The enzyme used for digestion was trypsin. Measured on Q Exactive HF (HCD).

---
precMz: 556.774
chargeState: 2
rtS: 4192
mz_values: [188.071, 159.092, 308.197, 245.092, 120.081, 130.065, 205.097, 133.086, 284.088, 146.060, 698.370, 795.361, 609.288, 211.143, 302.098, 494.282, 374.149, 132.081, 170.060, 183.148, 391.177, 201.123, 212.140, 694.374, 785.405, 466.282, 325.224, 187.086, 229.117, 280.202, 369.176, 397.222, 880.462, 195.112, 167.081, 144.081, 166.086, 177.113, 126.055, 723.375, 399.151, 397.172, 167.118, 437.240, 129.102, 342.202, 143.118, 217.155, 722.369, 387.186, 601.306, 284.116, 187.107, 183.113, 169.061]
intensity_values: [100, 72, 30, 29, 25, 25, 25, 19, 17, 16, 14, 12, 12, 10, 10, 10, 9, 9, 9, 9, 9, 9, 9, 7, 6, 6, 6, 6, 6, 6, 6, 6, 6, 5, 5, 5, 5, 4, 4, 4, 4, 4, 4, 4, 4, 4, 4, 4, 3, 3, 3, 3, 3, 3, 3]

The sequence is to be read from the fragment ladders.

Precursor record: m/z 556.774 | charge 2+ | neutral mass 1111.533 Da.

Beginning at water plus a proton (19.018), read the y ions from the C-terminus:
y1 205.097: +186.079 = W
y2 391.177: +186.080 = W
y4 601.306: +210.129 = a gap (could be L/I + P, in either order)
y5 698.370: +97.064 = P
From the last y ion to the intact peptide (MH+): 414.17 = a gap of unknown composition

From the N-terminus, the b series, with one proton (1.007) as its origin:
b 302.098: +301.091 = a gap (could be D + W, in either order)
b 609.288: +307.190 = a gap of unknown composition
b 722.369: +113.081 = L/I
(MH+ - H2O) less the final b ion: 372.16 = maybe W + W

Joining the ladders at b 302.098 and y 698.370: 113.08 = L/I
Joining the ladders at b 609.288 and y 601.306: 97.05 = P

Reading, N- to C-terminus: [gap 301.091]LPPLWW (unresolved stretches are given as masses). Leu and Ile weigh the same, so both are written L.

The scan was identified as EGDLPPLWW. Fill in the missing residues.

EGD accounts for the 301.091 gap (calc. 301.091).
Its calculated mass is 1111.534 Da, and the precursor gives 1111.533.

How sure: confident, 99%
Fragment assignments:
159.09 imm(W)
169.06 b2-H2O
187.09 y1-H2O
205.10 y1
284.09 b3-H2O
302.10 b3
308.20 int. LPP
391.18 y2
397.17 b4-H2O
397.22 int. PLW
601.31 y4
609.29 b6
694.37 a7
698.37 y5
722.37 b7